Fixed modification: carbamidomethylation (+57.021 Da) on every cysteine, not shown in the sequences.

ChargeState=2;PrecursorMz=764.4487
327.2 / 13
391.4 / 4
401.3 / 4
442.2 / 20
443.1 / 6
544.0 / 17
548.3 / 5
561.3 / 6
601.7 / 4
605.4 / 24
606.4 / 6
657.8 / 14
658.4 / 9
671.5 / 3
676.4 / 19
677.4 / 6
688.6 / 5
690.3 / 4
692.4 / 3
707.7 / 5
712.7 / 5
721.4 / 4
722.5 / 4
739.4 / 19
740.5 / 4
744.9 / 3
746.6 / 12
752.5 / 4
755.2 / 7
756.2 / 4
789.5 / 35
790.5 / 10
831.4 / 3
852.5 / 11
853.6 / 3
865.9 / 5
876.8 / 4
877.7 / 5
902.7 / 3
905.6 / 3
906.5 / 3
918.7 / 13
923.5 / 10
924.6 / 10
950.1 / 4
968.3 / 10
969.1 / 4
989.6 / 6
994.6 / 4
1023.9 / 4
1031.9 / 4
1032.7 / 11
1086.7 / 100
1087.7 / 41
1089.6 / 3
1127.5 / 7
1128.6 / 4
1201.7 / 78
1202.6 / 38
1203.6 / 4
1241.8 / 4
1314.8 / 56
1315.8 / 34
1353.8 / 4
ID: NVIDPSIIAGFIIR (very strong, 99%)
Monoisotopic mass: 1526.8821 Da
Error: +0.5 ppm
Matched intensity: 79%
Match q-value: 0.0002
Neutral mass: 1526.883 Da
Order taken from the database: N1-V2
Fragment assignments: 327.2 is b3; 401.3 is y3; 442.2 is b4; 443.1 is b4 13C; 544.0 is y10++; 548.3 is y4; 605.4 is y5; 606.4 is y5 13C; 657.8 is y12++; 658.4 is y6-H2O; 676.4 is y6; 677.4 is y6 13C; 721.4 is b7-H2O; 739.4 is b7; 740.5 is b7 13C; 789.5 is y7; 790.5 is y7 13C; 852.5 is b8; 853.6 is b8 13C; 902.7 is y8; 905.6 is b9-H2O; 906.5 is b9-NH3; 923.5 is b9; 989.6 is y9; 1086.7 is y10; 1087.7 is y10 13C; 1127.5 is b11; 1128.6 is b11 13C; 1201.7 is y11; 1202.6 is y11 13C; 1314.8 is y12; 1315.8 is y12 13C; 1353.8 is b13

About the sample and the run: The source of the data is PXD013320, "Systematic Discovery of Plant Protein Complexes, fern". The sample originates from Ceratopteris richardii. Experimental condition: run type: fraction series; material: frond extract; extract: native extract, size exclusion chromatography. The sample was digested using trypsin. MS/MS acquired on Orbitrap Fusion. Fragment masses are of low resolution, good to about 0.5 m/z.